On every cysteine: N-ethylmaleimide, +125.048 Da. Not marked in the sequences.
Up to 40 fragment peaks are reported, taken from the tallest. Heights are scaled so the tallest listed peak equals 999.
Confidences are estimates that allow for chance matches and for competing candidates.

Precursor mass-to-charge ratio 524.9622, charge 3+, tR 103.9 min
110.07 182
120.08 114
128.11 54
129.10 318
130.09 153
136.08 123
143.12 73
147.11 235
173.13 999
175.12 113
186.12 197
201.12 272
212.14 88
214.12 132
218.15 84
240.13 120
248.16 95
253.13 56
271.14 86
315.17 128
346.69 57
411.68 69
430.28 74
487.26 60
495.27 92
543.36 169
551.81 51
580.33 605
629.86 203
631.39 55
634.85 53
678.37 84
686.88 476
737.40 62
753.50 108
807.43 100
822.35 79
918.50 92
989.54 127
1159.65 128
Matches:
* SLNVGLATADRNITK [99%]
Mass error: +1.0 ppm; Source protein: Structural maintenance of chromosomes protein (glu, Q9U6I2); Precursor neutral mass: 1571.865 Da; Residues the ladder does not order: S1-L2, T8-D10, R11-I13
Assignments: [(173.13, "a2"), (580.33, "y11^2+"), (686.88, "y13^2+"), (129.10, "y1-H2O"), (201.12, "b2"), (147.11, "y1"), (629.86, "y12^2+"), (186.12, "NV-CO internal"), (130.09, "y1-NH3"), (214.12, "NV internal"), (315.17, "b3"), (1159.65, "y11"), (989.54, "y9"), (248.16, "y2"), (495.27, "y9^2+"), (918.50, "y8"), (271.14, "NVG internal"), (678.37, "y13-NH3^2+"), (631.39, "y5"), (551.81, "y10^2+")]

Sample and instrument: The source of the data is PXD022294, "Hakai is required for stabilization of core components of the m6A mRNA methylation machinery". The sample originates from Drosophila melanogaster. Digestion protease: trypsin. Instrument: Q Exactive Plus; fragmentation: HCD.